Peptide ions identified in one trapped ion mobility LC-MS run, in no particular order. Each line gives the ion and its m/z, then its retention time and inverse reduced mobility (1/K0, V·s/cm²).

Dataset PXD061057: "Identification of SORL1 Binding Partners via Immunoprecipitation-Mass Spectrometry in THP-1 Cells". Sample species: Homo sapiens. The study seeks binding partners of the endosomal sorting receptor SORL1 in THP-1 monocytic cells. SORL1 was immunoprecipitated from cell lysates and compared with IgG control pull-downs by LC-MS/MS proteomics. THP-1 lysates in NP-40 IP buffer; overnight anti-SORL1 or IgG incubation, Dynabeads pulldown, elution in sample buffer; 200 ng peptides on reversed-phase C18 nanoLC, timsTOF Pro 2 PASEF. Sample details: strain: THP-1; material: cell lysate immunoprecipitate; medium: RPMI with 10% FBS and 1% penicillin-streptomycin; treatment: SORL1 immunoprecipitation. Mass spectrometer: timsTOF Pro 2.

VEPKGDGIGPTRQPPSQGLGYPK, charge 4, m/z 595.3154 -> 1/K0 0.870, RT 15.4 min
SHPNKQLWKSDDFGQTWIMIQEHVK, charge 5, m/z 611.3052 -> 1/K0 0.885, RT 30.4 min
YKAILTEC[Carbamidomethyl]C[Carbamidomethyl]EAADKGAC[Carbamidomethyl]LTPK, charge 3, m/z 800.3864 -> 1/K0 1.034, RT 18.1 min
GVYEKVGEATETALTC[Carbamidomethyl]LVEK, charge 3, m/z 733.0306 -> 1/K0 1.007, RT 32.8 min
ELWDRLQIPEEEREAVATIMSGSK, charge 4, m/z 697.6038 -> 1/K0 0.822, RT 37.6 min
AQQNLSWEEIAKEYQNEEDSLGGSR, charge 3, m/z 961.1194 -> 1/K0 0.981, RT 31.7 min
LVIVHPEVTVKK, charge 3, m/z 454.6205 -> 1/K0 0.747, RT 16.1 min
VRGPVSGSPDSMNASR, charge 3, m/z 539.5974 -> 1/K0 0.774, RT 9.7 min
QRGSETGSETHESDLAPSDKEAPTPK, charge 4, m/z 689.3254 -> 1/K0 0.935, RT 9.1 min
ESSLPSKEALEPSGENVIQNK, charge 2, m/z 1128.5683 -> 1/K0 1.227, RT 18.4 min
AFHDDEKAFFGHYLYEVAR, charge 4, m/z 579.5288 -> 1/K0 0.914, RT 28.0 min
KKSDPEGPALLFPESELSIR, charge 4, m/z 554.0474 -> 1/K0 0.858, RT 30.1 min
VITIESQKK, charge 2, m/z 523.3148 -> 1/K0 0.846, RT 7.9 min
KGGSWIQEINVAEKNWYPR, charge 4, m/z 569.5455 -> 1/K0 0.824, RT 30.4 min
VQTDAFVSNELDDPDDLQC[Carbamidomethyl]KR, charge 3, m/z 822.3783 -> 1/K0 0.982, RT 23.2 min
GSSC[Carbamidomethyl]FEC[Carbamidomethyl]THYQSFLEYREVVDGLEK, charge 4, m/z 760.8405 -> 1/K0 0.970, RT 30.6 min
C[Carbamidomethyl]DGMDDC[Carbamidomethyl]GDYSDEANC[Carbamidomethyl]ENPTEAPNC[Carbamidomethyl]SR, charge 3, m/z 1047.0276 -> 1/K0 0.989, RT 14.7 min
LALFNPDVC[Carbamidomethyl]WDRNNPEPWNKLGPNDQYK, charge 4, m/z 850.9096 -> 1/K0 0.944, RT 33.3 min
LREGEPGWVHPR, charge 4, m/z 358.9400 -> 1/K0 0.709, RT 11.7 min
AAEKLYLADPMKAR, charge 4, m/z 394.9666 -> 1/K0 0.778, RT 17.4 min
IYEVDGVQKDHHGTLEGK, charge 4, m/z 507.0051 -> 1/K0 0.807, RT 11.1 min
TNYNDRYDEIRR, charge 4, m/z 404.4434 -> 1/K0 0.721, RT 9.0 min
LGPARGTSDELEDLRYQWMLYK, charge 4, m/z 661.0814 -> 1/K0 0.866, RT 32.0 min
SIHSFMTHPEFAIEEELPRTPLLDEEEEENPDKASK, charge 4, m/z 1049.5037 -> 1/K0 1.167, RT 33.3 min
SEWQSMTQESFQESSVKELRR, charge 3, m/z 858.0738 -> 1/K0 0.982, RT 22.7 min
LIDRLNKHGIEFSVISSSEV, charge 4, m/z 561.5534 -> 1/K0 0.750, RT 27.2 min